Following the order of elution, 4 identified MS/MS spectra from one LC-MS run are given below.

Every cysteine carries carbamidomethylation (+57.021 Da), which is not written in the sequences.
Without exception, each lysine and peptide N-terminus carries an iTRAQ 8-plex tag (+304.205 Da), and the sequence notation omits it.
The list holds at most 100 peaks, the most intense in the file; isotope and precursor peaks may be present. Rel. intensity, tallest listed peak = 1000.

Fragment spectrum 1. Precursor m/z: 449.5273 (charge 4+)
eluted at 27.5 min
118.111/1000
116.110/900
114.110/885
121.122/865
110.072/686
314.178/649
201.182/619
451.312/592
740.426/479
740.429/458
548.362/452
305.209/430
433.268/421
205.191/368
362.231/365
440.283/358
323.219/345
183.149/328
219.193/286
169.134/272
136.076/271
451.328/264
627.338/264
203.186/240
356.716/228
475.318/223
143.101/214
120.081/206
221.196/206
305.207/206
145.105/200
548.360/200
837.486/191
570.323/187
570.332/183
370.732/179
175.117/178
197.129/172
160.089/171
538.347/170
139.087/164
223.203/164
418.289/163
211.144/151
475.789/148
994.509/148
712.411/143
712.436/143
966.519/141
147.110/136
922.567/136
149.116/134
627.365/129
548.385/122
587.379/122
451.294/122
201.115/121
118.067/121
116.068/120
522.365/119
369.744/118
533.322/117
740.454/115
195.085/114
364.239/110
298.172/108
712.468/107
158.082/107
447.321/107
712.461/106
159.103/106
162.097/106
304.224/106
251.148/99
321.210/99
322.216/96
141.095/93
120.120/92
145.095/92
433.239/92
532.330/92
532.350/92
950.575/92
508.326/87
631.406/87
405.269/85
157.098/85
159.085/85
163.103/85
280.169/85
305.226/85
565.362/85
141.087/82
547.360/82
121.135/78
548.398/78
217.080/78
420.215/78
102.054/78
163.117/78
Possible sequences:
1. QHGIPIPVTPK (near certain)
Modifications: only the fixed ones
Molecular formula: C69[13C]14H139N21[15N]2O20
Error: -9.8 ppm
Bond coverage: 8 of 10
Peak labels:
- y1, 451.312
- y2, 548.362
- b1, 433.268
- b2, 570.332
- b3, 627.338
- b3²⁺, 314.178
- b4, 740.429
- b5, 837.486
- b6, 950.575
- b6²⁺, 475.789
- y3-H2O, 631.406
- a1, 405.269
- a4, 712.436
- a6, 922.567
- internal PVT, 298.172
- imm. H, 110.072
- tag ion, 305.209
- reporter ion, 114.110
- reporter ion, 116.110
- reporter ion, 118.111
- reporter ion, 120.120
- reporter ion, 121.122

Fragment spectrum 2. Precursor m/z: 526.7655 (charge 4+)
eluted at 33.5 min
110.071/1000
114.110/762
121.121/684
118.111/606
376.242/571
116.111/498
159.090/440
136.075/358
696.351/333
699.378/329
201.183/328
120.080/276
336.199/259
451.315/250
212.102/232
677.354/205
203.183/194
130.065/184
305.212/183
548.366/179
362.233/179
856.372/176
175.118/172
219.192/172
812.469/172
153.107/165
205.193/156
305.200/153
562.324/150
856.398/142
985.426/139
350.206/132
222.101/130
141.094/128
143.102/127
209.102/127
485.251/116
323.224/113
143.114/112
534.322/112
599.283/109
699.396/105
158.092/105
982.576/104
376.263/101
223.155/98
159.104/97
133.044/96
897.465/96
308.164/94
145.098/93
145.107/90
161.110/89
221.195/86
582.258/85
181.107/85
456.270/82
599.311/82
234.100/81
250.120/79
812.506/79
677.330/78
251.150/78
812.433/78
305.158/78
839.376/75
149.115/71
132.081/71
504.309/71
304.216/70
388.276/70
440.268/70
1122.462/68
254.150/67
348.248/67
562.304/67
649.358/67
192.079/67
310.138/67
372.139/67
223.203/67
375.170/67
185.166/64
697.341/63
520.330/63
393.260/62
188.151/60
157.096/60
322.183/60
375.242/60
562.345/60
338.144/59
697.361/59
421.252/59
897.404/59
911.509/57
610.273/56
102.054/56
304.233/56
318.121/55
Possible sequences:
1. AWHLVAHECPNYFR (near certain)
Modifications: only the fixed ones
Molecular formula: C90[13C]7H138N27[15N]O23S
Error: -4.1 ppm
Bond coverage: 13 of 13
Peak labels:
- y1, 175.118
- y2, 322.183
- y3, 485.251
- y4, 599.283
- y5, 696.351
- y6, 856.372
- y7, 985.426
- y8, 1122.462
- b1, 376.242
- b2, 562.324
- b3, 699.396
- b4, 812.469
- b5²⁺, 456.270
- b6, 982.576
- y1-NH3, 158.092
- y2-NH3, 305.158
- y4-NH3, 582.258
- y13-NH3²⁺, 856.398
- a1, 348.248
- a2, 534.322
- internal AHE, 338.144
- internal HLVA, 421.252
- imm. E, 102.054
- imm. H, 110.071
- imm. C(cam), 133.044
- imm. Y, 136.075
- imm. W, 159.090
- tag ion, 305.212
- reporter ion, 114.110
- reporter ion, 116.111
- reporter ion, 118.111
- reporter ion, 121.121
- y5+i, 697.361

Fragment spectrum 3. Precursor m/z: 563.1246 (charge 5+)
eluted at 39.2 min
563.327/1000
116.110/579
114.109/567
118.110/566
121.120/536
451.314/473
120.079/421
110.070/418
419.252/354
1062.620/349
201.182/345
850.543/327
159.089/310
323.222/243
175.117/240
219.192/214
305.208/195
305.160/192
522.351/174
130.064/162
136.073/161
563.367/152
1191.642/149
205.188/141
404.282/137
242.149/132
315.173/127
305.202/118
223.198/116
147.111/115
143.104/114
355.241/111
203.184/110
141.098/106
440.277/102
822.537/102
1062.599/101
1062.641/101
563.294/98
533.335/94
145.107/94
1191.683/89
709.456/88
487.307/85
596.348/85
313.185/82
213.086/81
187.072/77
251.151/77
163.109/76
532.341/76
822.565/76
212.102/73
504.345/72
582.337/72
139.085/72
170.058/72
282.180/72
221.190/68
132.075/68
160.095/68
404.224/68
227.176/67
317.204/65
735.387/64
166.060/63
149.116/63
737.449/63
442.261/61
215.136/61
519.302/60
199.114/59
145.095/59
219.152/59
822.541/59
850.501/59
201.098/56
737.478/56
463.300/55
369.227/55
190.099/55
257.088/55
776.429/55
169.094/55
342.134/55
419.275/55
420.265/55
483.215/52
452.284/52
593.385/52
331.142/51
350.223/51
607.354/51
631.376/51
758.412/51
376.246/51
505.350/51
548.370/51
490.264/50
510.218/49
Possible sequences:
1. RYILPDEPAIIVHPNWAAK (very likely)
Modifications: only the fixed ones
Molecular formula: C118[13C]14H207N33[15N]2O32
Error: -6.8 ppm
Bond coverage: 7 of 18
Peak labels:
- y1, 451.314
- y2, 522.351
- y3, 593.385
- b3, 737.449
- b3²⁺, 369.227
- b4, 850.543
- b6, 1062.620
- b7, 1191.683
- b7²⁺, 596.348
- b2-NH3, 607.354
- a3, 709.456
- a4, 822.541
- internal PAI, 282.180
- internal IIVH, 463.300
- internal PDEPA, 510.218
- imm. H, 110.070
- imm. Y, 136.073
- imm. W, 159.089
- tag ion, 305.208
- reporter ion, 114.109
- reporter ion, 116.110
- reporter ion, 118.110
- reporter ion, 121.120

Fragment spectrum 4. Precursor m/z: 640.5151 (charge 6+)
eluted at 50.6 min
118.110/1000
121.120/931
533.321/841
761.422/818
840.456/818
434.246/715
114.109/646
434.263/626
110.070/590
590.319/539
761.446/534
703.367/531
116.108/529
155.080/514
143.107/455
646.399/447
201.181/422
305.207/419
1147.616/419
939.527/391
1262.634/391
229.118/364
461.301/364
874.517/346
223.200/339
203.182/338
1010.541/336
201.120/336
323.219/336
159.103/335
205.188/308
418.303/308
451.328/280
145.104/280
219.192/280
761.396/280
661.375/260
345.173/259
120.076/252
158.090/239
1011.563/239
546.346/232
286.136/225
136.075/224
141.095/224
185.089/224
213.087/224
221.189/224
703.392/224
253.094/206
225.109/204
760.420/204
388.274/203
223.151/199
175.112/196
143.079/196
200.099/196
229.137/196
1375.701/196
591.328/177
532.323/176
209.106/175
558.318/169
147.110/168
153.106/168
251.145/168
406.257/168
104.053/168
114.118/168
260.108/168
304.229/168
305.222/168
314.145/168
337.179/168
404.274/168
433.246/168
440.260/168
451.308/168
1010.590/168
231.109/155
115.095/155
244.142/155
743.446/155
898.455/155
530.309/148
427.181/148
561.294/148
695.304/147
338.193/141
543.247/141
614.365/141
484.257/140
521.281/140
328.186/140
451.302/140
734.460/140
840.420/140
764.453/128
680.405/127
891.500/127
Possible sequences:
1. EVLDIAAGMIKPGVTTEEIDHAVHLACIAR (very likely)
Modifications: only the fixed ones
Molecular formula: C154[13C]14H281N45[15N]2O50S2
Error: -7.1 ppm
Bond coverage: 13 of 29
Peak labels:
- y5, 590.319
- y6, 703.392
- y7, 840.456
- y8, 939.527
- y9, 1010.541
- y10, 1147.616
- y11, 1262.634
- y12, 1375.701
- b1, 434.263
- b2, 533.321
- b3, 646.399
- b4, 761.446
- b5, 874.517
- y1-NH3, 158.090
- a1, 406.257
- internal AGM, 260.108
- internal VLD, 328.186
- imm. M, 104.053
- imm. H, 110.070
- reporter ion, 114.109
- reporter ion, 114.118
- reporter ion, 116.108
- reporter ion, 118.110
- reporter ion, 121.120

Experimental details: The sample is from Felis catus. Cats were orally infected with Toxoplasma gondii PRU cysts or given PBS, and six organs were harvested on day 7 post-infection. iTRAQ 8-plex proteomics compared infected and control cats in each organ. For digestion, trypsin was used. The instrument used was TripleTOF 5600.